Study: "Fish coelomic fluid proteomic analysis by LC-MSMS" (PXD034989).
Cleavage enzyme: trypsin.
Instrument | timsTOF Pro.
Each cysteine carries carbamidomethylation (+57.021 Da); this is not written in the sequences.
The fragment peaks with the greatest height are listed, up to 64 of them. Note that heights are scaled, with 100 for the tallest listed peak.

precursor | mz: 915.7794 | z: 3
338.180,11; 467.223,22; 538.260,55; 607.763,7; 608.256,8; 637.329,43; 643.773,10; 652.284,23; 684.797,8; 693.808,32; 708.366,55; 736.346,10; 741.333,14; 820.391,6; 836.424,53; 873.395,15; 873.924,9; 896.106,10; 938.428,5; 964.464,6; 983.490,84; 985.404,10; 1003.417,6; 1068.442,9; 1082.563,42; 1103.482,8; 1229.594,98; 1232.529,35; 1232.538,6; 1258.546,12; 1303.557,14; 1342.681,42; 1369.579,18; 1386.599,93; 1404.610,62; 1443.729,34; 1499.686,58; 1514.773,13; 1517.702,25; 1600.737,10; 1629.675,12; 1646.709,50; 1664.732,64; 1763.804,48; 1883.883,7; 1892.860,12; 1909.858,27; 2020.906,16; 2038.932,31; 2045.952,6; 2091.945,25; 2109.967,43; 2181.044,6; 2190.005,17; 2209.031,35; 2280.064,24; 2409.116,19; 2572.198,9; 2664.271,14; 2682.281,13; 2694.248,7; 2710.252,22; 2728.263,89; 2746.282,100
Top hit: QQSHYGGSGTTQATIM[Oxidation]VFQAVAKYR (confidence 0.99)
Modifications: oxidation on M16; Molecular formula: C119H185N35O38S; Mass error: -6.4 ppm; Cleavages seen: 12 of 24; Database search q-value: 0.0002; Source protein: Complement C3 (LOC113049641, A0A6P6K6U1); Position in protein: 1242-1266; Neutral mass: 2744.316 Da; Residues whose order the peaks leave open: Q1-T10, T11-Q12, F18-Q19, Y24-R25
Peak annotations: 338.18 -> y2; 1003.42 -> b10; 1232.53 -> b12; 1303.56 -> b13; 652.28 -> b13++; 1404.61 -> b14; 1517.70 -> b15; 1664.73 -> b16; 1763.80 -> b17; 2038.93 -> b19; 2109.97 -> b20; 2209.03 -> b21; 2280.06 -> b22; 985.40 -> b10-H2O; 607.76 -> b12-H2O++; 608.26 -> b12-NH3++; 643.77 -> b13-NH3++; 1386.60 -> b14-H2O; 693.81 -> b14-H2O++; 1499.69 -> b15-H2O; 1600.74 -> b16-CH4SO; 1646.71 -> b16-H2O; 873.40 -> b17-H2O++; 1892.86 -> b18-H2O; 2020.91 -> b19-H2O; 2045.95 -> b20-CH4SO; 2091.95 -> b20-H2O; 2181.04 -> a21